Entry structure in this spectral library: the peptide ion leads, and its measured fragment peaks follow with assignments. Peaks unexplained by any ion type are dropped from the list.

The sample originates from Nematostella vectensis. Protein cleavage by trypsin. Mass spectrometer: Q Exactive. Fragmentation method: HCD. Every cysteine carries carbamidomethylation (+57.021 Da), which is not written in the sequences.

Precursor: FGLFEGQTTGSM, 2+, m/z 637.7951
594.294|4 "b5"
478.198|8 "y5-H2O"
395.161|8 "y4"
377.148|7 "y4-H2O"
318.182|27 "b3"
294.112|8 "y3"
277.119|12 "internal-FE"
276.101|13 "y3-H2O"
261.160|11 "internal-LF"
237.091|34 "y2"
233.166|12 "internal-LF-CO"
219.080|10 "y2-H2O"
205.098|27 "b2"
203.103|4 "internal-TT"
187.072|4 "internal-EG"
186.088|9 "internal-GQ"
185.092|9 "internal-TT-H2O"
150.059|85 "y1"
145.061|8 "internal-GS"
120.081|100 "imm. F"
104.054|37 "imm. M"
102.056|12 "imm. E"
101.072|11 "imm. Q"
Estimated confidence: 0.99

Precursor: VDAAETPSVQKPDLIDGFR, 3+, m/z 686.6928
1060.583|14 "y9"
932.486|92 "y8"
922.482|18 "y17++"
886.962|21 "y16++"
786.926|33 "y14++"
736.401|71 "y13++"
720.407|18 "y6"
412.220|19 "internal-PSVQ"
387.152|14 "internal-DAAE"
379.209|55 "y3"
304.165|16 "y5++"
286.140|67 "b3"
284.161|15 "internal-PSV"
272.125|14 "internal-AAE"
266.151|15 "internal-PSV-H2O"
258.109|17 "internal-DAA"
215.104|100 "b2"
187.108|47 "a2"
175.120|21 "y1"
Estimated confidence: 0.99

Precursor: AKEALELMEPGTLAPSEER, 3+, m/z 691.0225
1056.529|19 "y10"
1015.519|24 "b9"
959.486|19 "y9"
801.411|16 "y7"
688.327|46 "y6"
617.291|100 "y5"
528.770|15 "y10++"
309.149|27 "y5++"
304.163|14 "y2"
256.130|26 "internal-PGT"
200.140|14 "b2"
175.120|24 "y1"
Estimated confidence: 0.99